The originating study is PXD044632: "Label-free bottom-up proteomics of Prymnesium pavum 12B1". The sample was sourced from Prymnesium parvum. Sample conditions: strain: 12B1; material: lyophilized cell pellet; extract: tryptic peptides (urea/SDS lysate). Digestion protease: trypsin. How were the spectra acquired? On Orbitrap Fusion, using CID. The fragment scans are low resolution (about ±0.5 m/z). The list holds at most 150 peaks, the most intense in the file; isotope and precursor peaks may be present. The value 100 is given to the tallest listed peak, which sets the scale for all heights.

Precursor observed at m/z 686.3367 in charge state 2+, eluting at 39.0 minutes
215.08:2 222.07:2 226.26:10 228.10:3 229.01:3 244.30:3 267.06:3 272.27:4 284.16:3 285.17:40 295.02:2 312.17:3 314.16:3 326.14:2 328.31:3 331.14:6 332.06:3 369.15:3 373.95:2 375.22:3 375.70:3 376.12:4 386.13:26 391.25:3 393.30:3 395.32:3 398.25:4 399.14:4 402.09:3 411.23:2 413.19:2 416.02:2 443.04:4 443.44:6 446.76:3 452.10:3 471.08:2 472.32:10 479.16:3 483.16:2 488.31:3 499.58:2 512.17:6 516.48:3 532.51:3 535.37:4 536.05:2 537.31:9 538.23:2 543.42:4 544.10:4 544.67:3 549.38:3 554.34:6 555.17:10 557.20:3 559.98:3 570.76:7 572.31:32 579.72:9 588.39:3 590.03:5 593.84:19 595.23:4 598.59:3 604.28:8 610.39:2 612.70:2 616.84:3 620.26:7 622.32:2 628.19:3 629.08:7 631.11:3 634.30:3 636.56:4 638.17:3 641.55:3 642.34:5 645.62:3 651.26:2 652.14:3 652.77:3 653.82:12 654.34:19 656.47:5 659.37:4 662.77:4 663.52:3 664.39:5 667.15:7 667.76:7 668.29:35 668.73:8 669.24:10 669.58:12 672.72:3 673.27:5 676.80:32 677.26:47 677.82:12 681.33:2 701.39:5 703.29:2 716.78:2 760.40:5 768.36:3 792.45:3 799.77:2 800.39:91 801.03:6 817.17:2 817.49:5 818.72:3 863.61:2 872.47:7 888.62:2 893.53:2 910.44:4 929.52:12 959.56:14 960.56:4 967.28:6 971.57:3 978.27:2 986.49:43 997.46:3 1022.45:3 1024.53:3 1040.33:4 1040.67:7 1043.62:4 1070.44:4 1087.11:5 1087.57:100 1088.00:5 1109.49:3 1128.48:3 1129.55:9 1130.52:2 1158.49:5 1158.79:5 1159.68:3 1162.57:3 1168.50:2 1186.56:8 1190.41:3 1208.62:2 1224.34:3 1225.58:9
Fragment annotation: b3 at 285.17; b4-NH3 at 369.15; y3 at 375.22; b4 at 386.13; y4-H2O at 472.32; b6-NH3 at 555.17; b6 at 572.31; y11 2+ at 593.84; y5 at 604.28; p-H2O 2+ at 677.26; b8 at 768.36; y7 at 800.39; y8 at 929.52; y9 at 986.49; b10 at 997.46; y10 at 1087.57; b11-NH3 at 1109.49; y11 at 1186.56; b12 at 1225.58
Candidate: NAVTGEPVNDEVK
Confidence: very strong
Lower-ranked matches: none
Error: -6.5 ppm
Matched intensity: 44%
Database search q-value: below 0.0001
From protein: Signal recognition particle 19 kDa protein (AB1Y20_020863, A0AB34JY55)
Protein positions: 80-92
Measured neutral mass: 1370.659 Da
Residues whose order the peaks leave open: N1-A2, P7-V8, N9-D10, E11-V12